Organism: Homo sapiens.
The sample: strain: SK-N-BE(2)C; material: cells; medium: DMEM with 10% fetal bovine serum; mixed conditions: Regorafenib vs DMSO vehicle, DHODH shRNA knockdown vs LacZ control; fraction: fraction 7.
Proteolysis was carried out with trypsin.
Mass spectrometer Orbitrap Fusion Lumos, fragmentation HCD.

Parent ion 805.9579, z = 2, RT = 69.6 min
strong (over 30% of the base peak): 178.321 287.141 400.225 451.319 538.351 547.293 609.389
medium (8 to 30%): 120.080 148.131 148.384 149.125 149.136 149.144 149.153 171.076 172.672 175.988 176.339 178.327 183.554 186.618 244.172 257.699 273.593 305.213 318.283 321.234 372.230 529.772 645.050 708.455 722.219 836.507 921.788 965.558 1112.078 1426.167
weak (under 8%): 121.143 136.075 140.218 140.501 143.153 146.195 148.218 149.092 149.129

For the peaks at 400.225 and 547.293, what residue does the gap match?
gap=147.068; residue=phenylalanine (F); residue mass=147.068

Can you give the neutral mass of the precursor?
1609.901 Da = 2 × (m/z − 1.00728).

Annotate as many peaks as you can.
y1 451.319, y2 538.351, y3 609.389, y4 708.455, y5 836.507, y6 965.558, b2 287.141, b3 400.225, b4 547.293, a3 372.230, F immonium 120.080, whole tag 305.213

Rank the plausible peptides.
  (ac)-MLLFVEQVASK(tmtpro) (almost certain, 99%)

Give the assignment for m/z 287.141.
The identity of the m/z 287.141 peak is b2: the first 2 residues (ML), charge 1+.

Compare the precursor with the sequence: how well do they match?
Error in ppm: -3.8 (calculated m/z 805.9610).

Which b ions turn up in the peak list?
b2, b3 and b4.